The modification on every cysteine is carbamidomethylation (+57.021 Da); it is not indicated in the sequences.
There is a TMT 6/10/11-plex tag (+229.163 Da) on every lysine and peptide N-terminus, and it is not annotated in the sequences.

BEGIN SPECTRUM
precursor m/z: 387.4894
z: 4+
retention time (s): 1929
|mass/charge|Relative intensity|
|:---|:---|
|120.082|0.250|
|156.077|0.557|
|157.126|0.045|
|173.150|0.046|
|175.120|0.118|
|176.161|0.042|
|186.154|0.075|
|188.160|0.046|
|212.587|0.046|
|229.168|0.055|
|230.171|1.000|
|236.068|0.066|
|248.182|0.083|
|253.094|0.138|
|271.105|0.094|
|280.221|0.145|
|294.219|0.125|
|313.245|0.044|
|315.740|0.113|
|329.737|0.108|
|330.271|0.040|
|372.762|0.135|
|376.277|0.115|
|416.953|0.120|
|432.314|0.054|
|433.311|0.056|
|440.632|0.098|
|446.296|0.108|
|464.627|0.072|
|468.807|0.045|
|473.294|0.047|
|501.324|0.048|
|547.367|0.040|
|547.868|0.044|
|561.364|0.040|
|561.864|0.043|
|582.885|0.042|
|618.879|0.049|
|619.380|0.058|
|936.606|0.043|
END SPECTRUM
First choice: KANFKDH
Match confidence: fairly confident, 95%
Modified residues: only the fixed ones; Chemical formula: C62[13C]12H118N15[15N]3O17; Error: +3.2 ppm; Matched intensity: 53%; Cleavages seen: 4 of 6; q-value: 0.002; From protein: Enoyl-CoA hydratase, mitochondrial (Echs1, Q8BH95); Order not shown by the fragments: N3-K5
Interpreted peaks:
- 230.171: whole tag
- 156.077: y1
- 120.082: imm F
- 253.094: y2-H2O
- 294.219: b1²⁺
- 329.737: b2²⁺
- 271.105: y2
- 464.627: b6³⁺
- 619.380: internal NFK

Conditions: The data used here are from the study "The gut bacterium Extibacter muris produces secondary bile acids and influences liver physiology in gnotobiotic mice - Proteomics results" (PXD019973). Species of origin: Mus musculus. Conditions of this sample: material: liver. Proteolytic enzyme: trypsin. Data acquired on Q Exactive HF.